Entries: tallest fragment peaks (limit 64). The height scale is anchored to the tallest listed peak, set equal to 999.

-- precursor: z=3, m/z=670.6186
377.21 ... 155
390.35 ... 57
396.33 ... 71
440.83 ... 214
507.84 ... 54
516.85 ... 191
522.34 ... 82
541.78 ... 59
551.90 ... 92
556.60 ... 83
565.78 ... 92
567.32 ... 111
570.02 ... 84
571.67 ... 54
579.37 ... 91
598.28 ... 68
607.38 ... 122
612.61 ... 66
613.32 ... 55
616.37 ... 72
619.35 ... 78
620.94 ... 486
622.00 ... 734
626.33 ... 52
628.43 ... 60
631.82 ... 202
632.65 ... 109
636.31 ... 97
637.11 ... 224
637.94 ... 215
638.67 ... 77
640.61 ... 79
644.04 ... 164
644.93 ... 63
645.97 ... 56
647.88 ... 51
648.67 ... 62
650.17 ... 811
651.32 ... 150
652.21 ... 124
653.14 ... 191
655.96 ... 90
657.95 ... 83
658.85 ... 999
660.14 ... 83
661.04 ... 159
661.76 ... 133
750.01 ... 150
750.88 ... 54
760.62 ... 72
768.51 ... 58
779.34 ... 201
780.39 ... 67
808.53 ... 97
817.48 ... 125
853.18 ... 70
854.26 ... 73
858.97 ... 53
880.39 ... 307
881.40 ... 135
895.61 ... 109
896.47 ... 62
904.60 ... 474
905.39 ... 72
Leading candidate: TTKT[+79.9663]PEDGGYTC[+57.0215]EITEK [0.70] or TT[+79.9663]KTPEDGGYTC[+57.0215]EITEK [0.15] or T[+79.9663]TKTPEDGGYTC[+57.0215]EITEK [0.15]
Organism: Mus musculus
Fragment assignments, taking the likeliest candidate:
377.21  y_3
440.83  y_7^2
516.85  b_10-H3PO4^2
522.34  y_8^2
565.78  b_10^2
567.32  b_11-H3PO4^2
579.37  y_10^2
607.38  b_11-H2O^2
616.37  b_11^2
619.35  y_5
637.11  y_11^2 or y_16^3
750.01  y_13^2
768.51  b_14-H3PO4^2
779.34  y_6
780.39  y_6 M+1
817.48  b_14^2
853.18  b_7
880.39  y_7
881.40  y_7 M+1
904.60  y_15^2

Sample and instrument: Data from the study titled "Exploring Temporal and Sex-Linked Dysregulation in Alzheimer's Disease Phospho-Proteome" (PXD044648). Material from Mus musculus was analysed. Global hippocampal phosphoproteome profiling of the 5XFAD familial Alzheimer's disease mouse model versus wild-type mice across three ages (three, six and nine months) with equal numbers of males and females. These runs belong to the nine-month time point. Sample conditions: material: hippocampus; time: 9 months of age; extract: TiO2-enriched phosphopeptides. The peptides come from proteins digested with trypsin. Measured on LTQ Orbitrap Elite (CID). Fragments were measured at unit resolution, so match them within 0.5 m/z.